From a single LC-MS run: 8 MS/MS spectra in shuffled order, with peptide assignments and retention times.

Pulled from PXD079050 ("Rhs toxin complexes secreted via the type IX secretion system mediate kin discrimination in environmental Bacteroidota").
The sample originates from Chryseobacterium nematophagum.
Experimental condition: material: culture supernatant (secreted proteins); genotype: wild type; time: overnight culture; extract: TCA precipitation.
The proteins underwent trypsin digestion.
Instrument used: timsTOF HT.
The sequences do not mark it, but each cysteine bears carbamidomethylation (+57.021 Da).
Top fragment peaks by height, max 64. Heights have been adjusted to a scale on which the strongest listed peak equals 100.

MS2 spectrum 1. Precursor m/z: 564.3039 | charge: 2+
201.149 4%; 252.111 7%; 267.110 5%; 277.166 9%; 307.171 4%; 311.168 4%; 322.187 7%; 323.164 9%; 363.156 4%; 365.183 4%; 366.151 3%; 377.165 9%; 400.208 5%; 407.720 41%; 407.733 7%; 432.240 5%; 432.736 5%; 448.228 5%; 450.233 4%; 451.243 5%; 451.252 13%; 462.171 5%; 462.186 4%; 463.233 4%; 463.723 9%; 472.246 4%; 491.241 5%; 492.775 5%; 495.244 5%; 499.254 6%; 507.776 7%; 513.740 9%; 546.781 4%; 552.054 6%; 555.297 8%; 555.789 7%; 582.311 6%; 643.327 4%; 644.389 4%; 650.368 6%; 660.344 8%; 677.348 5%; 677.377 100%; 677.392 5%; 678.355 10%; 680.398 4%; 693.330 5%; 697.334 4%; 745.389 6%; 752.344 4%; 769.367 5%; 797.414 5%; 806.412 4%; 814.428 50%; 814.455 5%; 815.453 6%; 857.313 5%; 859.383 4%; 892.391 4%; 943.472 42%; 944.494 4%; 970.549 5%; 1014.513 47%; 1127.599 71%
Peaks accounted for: 252.111 HN internal | 267.110 EH internal | 322.187 y(2) | 407.720 y(6)^2+ | 463.233 y(7)-H2O^2+ | 463.723 y(7)-NH3^2+ | 472.246 y(7)^2+ | 499.254 y(8)-NH3^2+ | 555.297 p-H2O^2+ | 555.789 p-NH3^2+ | 660.344 b(6)-H2O | 677.377 y(5) | 678.355 b(6) | 797.414 y(6)-NH3 | 806.412 b(7) | 814.428 y(6) | 943.472 y(7) | 1014.513 y(8) | 1127.599 p
Best match: LAEHNLQFR, 99%
Retention time: 26.7 min

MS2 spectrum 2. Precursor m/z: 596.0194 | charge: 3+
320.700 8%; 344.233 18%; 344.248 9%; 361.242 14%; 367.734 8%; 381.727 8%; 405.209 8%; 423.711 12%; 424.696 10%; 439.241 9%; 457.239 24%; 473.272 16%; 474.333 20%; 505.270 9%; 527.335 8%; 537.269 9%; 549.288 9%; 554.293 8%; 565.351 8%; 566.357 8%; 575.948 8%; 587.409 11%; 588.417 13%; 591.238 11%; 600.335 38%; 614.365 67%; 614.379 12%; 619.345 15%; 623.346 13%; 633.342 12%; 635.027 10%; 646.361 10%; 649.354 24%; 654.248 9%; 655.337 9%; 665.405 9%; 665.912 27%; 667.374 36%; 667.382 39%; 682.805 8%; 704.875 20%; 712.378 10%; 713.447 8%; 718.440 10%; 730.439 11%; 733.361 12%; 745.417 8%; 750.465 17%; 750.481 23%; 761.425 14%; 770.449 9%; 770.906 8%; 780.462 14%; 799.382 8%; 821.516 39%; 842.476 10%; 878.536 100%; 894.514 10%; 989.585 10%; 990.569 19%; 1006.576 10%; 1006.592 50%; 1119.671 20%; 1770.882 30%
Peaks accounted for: 361.242 y(3) | 457.239 b(4) | 474.333 y(4) | 537.269 b(5)-NH3 | 554.293 b(5) | 587.409 y(5) | 649.354 b(6)-H2O | 665.405 y(12)^2+ | 667.374 b(6) | 750.481 y(6) | 780.462 b(7) | 821.516 y(7) | 878.536 y(8) | 989.585 y(9)-NH3 | 1006.592 y(9) | 1119.671 y(10)
Best match: INTQPLIQGAYLITIK, 99%
Retention time: 55.5 min

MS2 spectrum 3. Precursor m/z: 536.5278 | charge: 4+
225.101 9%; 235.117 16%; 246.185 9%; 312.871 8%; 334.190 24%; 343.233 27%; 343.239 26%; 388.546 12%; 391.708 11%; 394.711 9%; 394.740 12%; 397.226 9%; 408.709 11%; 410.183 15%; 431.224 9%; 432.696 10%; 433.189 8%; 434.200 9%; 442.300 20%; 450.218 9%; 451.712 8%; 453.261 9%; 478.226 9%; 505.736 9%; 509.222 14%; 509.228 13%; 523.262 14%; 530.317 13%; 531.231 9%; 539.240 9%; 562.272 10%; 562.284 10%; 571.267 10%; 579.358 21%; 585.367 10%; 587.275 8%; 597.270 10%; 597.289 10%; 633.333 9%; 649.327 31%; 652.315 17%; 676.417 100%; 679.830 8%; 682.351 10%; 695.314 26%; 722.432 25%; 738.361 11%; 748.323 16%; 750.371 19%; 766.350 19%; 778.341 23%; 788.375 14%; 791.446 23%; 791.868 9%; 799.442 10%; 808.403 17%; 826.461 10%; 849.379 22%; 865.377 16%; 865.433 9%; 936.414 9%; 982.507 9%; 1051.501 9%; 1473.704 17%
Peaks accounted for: 246.185 y(2) | 343.233 y(3) | 442.300 y(4) | 579.358 y(5) | 676.417 y(6) | 695.314 b(6) | 791.446 y(7) | 808.403 b(7) | 865.433 b(8) | 1051.501 b(10)
Best match: VWASHNLGADTSLDPHVPVK, 99%
Retention time: 35.4 min

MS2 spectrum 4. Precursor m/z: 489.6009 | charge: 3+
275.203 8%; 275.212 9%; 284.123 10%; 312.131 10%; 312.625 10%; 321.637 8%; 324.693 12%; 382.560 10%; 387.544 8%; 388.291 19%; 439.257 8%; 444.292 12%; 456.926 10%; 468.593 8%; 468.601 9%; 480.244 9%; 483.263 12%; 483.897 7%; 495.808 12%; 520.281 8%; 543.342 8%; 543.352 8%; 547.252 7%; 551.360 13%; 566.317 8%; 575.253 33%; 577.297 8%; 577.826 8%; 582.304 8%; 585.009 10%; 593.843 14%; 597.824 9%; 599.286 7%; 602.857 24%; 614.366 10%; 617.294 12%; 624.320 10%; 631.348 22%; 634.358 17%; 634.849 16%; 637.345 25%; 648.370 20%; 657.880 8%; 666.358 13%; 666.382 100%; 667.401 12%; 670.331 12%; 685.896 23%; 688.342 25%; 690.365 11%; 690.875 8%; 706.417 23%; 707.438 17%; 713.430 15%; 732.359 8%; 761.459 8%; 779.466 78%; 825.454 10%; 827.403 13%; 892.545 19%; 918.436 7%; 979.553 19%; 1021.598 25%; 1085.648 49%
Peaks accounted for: 275.212 y(2) | 324.693 y(5)-H2O^2+ | 388.291 y(3) | 520.281 DYLK internal | 551.360 y(4) | 575.253 b(5) | 634.358 y(10)^2+ | 648.370 y(5)-H2O | 666.382 y(5) | 670.331 b(6)-H2O | 688.342 b(6) | 761.459 y(6)-H2O | 779.466 y(6) | 892.545 y(7) | 1021.598 y(8)
Best match: AQM[Oxidation]VELIDYLKK, 99%
Retention time: 41.5 min

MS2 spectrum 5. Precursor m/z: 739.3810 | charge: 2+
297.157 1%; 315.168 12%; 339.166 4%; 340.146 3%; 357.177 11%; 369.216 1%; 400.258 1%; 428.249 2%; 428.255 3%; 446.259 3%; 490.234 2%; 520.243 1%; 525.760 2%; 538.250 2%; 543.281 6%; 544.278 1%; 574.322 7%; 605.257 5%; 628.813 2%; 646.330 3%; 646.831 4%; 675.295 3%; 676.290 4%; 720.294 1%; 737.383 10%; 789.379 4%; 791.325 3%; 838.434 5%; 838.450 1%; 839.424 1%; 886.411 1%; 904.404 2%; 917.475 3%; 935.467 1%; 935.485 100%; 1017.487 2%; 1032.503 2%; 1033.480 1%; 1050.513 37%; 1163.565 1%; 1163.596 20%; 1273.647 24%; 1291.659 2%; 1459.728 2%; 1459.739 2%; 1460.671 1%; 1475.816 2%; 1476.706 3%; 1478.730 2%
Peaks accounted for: 297.157 b(3)-H2O | 315.168 b(3) | 357.177 QLD internal | 400.258 a(4) | 428.249 b(4) | 446.259 y(4) | 490.234 PTYQ internal | 525.760 y(9)^2+ | 543.281 b(5) | 574.322 y(5) | 605.257 PTYQD internal | 646.330 y(11)^2+ | 737.383 y(6) | 838.434 y(7) | 917.475 y(8)-H2O | 935.485 y(8) | 1032.503 b(9) | 1033.480 y(9)-NH3 | 1050.513 y(9) | 1163.596 y(10) | 1273.647 y(11)-H2O | 1291.659 y(11)
Best match: SVQLDPTYQDAIK, 99%
Retention time: 35.4 min

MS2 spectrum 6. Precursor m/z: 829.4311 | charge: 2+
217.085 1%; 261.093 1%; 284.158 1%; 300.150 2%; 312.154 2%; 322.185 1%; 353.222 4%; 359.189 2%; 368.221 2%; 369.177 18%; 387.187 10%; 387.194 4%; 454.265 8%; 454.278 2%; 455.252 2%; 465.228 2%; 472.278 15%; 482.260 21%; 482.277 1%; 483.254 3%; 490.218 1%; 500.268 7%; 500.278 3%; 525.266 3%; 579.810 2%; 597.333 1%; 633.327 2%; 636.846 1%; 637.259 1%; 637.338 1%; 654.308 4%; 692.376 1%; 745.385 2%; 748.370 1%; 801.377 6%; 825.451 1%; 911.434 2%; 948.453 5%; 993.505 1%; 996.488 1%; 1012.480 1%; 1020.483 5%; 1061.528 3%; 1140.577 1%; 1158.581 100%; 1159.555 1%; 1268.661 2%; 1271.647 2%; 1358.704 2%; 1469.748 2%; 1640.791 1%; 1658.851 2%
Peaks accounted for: 300.150 b(3) | 359.189 a(4) | 369.177 b(4)-H2O | 387.187 b(4) | 472.278 a(5) | 482.260 b(5)-H2O | 500.268 b(5) | 525.266 y(4) | 597.333 b(6) | 654.308 y(5) | 748.370 PLFFEN internal | 801.377 y(6) | 948.453 y(7) | 1061.528 y(8) | 1140.577 y(9)-H2O | 1158.581 y(9) | 1271.647 y(10) | 1358.704 y(11) | 1469.748 y(12)-H2O
Best match: GIESIPLFFENYTK, 99%
Retention time: 59.9 min

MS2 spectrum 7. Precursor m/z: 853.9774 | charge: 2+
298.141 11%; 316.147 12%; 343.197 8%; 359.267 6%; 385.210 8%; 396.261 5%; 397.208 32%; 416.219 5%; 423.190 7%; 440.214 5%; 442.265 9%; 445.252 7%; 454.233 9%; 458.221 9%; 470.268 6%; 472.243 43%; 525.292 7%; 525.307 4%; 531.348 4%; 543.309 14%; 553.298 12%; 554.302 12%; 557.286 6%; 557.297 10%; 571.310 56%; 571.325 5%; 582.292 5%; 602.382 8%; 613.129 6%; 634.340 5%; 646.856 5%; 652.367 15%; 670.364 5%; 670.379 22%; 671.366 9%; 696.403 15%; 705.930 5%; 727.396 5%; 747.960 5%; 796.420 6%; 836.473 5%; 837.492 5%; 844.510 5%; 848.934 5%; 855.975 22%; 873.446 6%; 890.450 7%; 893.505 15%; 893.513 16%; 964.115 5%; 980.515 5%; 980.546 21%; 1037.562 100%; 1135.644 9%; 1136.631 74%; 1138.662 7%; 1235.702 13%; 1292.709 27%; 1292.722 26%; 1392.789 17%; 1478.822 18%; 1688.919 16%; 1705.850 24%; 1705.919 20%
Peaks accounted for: 298.141 b(3)-H2O | 316.147 b(3) | 343.197 SVGV internal | 359.267 y(3) | 397.208 b(4)-H2O | 454.233 b(5)-H2O | 472.243 b(5) | 531.348 y(5) | 553.298 b(6)-H2O | 571.310 b(6) | 602.382 y(6) | 646.856 y(14)^2+ | 652.367 b(7)-H2O | 670.379 b(7) | 696.403 y(15)^2+ | 727.396 b(8) | 796.420 b(9)-H2O | 836.473 y(8) | 893.513 y(9) | 980.546 y(10) | 1037.562 y(11) | 1136.631 y(12) | 1235.702 y(13) | 1292.722 y(14) | 1478.822 y(16)
Best match: DISVGVVGSGSFATAIVK, 99%
Retention time: 0.3 min

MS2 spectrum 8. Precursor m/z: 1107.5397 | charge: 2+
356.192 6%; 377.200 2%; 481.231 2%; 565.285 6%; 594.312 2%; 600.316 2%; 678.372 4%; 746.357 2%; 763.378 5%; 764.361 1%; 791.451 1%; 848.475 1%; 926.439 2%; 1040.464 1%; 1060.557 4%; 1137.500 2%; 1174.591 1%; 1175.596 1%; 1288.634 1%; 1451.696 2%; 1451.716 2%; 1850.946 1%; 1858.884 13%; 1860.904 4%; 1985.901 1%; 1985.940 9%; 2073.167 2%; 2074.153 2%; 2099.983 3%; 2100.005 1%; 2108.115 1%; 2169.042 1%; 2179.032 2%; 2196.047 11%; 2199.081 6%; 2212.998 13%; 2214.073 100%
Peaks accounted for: 356.192 b(3) | 377.200 y(3) | 565.285 y(5) | 600.316 b(5) | 678.372 y(6) | 746.357 b(6)-NH3 | 763.378 b(6) | 791.451 y(7) | 848.475 y(8) | 926.439 b(7) | 1060.557 y(10) | 1137.500 b(9)-NH3 | 1174.591 y(11) | 1175.596 y(11) M+1 | 1288.634 y(12) | 1451.696 y(13) | 1858.884 y(16) | 2214.073 p
Best match: INQPFYYNNPDGLLSTETK, 99%
Retention time: 45.9 min